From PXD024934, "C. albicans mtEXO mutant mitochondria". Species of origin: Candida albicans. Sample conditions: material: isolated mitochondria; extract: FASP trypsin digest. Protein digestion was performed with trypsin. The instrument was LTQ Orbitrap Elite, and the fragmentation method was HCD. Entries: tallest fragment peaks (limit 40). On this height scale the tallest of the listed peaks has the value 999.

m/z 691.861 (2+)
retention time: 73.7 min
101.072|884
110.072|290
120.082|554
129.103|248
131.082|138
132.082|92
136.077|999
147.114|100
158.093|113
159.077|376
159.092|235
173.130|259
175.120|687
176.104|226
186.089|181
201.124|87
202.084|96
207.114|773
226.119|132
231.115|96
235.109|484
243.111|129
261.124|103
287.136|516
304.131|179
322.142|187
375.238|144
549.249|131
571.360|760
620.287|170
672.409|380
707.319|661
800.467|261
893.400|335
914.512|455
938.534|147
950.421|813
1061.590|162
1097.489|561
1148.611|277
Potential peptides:
- YASFNQTPVSLR, 99%
Modifications: none
Source protein: Protein-serine/threonine kinase (PDK2, A0A1D8PTU9)
Position in protein: 18-29
Residues whose order the peaks leave open: Y1-A2, P8-V9, S10-L11
Fragment matches:
136.077  Imm-Y
101.072  Imm-Q
207.114  a2
571.360  y5
175.120  y1
120.082  Imm-F
235.109  b2
914.512  y8
672.409  y6
159.077  AS internal
1148.611  y10
800.467  y7
173.130  SL-CO internal
322.142  b3
304.131  b3-H2O
1061.590  y9
375.238  y3
131.082  AS-CO internal
243.111  NQ internal
158.093  y1-NH3
201.124  SL internal